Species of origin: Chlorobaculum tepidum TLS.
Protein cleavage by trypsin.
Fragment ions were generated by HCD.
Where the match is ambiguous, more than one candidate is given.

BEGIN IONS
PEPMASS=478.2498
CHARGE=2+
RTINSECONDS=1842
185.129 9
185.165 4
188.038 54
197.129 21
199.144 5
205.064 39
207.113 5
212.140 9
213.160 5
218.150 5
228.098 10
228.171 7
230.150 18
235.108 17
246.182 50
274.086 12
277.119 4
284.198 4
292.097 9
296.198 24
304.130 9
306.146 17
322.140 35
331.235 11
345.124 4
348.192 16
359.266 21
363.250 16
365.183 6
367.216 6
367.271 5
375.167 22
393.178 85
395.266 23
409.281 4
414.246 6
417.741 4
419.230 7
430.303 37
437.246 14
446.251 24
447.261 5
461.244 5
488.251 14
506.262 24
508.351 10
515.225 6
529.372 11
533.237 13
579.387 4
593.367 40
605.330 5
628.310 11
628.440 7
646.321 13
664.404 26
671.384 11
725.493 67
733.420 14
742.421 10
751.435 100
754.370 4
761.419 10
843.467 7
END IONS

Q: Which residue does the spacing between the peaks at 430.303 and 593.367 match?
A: Observed difference: 163.064. Matching residue: tyrosine (Y). Residue mass: 163.063.

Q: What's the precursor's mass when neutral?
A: Take the m/z, subtract 1.00728, multiply what remains by 2, and you get 954.485 Da.

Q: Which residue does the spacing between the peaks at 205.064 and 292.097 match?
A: With a residue mass of 87.032, serine (S) matches the gap of 87.033.

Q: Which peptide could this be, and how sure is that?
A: GM[Oxidation]SAYAIVK (0.99)

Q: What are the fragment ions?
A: 205.064 -> b2; 228.098 -> b3-CH4SO; 228.171 -> y2-H2O; 246.182 -> y2; 274.086 -> b3-H2O; 284.198 -> int AIV; 292.097 -> b3; 304.130 -> int SAY-H2O; 306.146 -> int AYA; 322.140 -> int SAY; 345.124 -> b4-H2O; 348.192 -> int YAI; 359.266 -> y3; 367.216 -> y7-H2O²⁺; 393.178 -> int SAYA; 419.230 -> int AYAI; 430.303 -> y4; 446.251 -> p-CH4SO²⁺; 447.261 -> int YAIV; 533.237 -> b6-CH4SO; 593.367 -> y5; 646.321 -> b7-CH4SO; 664.404 -> y6; 733.420 -> y7-H2O; 751.435 -> y7
Probable second peptide in the scan: TKPVVVLAK, charge 2, m/z 477.82; its peaks: 218.150 -> y2; 230.150 -> b2; 331.235 -> y3; 529.372 -> y5; 628.440 -> y6; 725.493 -> y7